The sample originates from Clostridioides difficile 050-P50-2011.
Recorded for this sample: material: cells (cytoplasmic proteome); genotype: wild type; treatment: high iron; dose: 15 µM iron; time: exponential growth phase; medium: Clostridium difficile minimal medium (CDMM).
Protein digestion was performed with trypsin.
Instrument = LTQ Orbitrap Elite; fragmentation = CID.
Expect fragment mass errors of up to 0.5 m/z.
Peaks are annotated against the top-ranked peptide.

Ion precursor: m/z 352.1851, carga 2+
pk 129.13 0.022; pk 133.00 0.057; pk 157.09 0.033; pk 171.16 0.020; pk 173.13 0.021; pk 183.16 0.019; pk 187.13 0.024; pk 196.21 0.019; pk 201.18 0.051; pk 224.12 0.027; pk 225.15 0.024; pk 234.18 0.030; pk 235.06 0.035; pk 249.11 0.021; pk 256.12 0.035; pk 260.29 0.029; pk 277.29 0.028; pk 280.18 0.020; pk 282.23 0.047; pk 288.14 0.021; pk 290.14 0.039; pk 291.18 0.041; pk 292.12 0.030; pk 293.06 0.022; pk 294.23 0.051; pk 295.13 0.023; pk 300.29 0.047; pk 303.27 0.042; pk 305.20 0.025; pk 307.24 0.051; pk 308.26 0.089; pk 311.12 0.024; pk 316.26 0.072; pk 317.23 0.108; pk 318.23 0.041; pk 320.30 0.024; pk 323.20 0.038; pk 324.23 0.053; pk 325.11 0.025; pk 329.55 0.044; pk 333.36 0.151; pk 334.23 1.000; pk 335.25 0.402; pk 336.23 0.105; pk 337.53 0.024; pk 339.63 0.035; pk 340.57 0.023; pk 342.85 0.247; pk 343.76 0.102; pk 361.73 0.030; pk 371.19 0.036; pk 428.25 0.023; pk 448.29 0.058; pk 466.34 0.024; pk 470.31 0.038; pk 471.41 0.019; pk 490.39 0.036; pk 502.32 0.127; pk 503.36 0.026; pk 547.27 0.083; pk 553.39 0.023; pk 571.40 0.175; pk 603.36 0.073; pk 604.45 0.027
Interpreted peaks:
mz,ion
234.18,y2
333.36,y3
448.29,y4
547.27,y5
157.09,b2
371.19,b4
470.31,b5
571.40,b6
553.39,b6-H2O
129.13,a2
Ranking:
* GVVDVTN 0.95
Chemical formula: C29H50N8O12; Calculated monoisotopic mass: 702.3548 Da; Error: +1.2 ppm; Explained intensity: 15%; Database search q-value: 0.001; Neutral mass: 702.356 Da